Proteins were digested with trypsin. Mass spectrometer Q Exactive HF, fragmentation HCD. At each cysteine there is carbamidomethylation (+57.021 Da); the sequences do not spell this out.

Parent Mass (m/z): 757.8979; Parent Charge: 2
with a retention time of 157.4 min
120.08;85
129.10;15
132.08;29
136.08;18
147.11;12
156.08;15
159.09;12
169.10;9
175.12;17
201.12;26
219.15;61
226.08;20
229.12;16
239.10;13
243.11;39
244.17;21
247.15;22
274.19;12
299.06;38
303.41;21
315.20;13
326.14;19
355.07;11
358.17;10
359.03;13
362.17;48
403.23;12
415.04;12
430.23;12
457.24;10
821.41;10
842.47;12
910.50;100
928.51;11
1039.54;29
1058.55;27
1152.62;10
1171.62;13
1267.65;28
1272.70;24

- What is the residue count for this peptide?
  A total of 13 residues.

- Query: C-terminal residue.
  K, lysine.

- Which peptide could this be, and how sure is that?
  NQTLTDWLLDAPK
Reliability: near certain

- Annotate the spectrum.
  129.10 (y1-18); 147.11 (y1); 159.09 (imm W); 226.08 (b2-17); 243.11 (b2); 244.17 (y2); 315.20 (y3); 326.14 (b3-18); 430.23 (y4); 457.24 (b4); 842.47 (y7); 1058.55 (y9); 1171.62 (y10); 1272.70 (y11)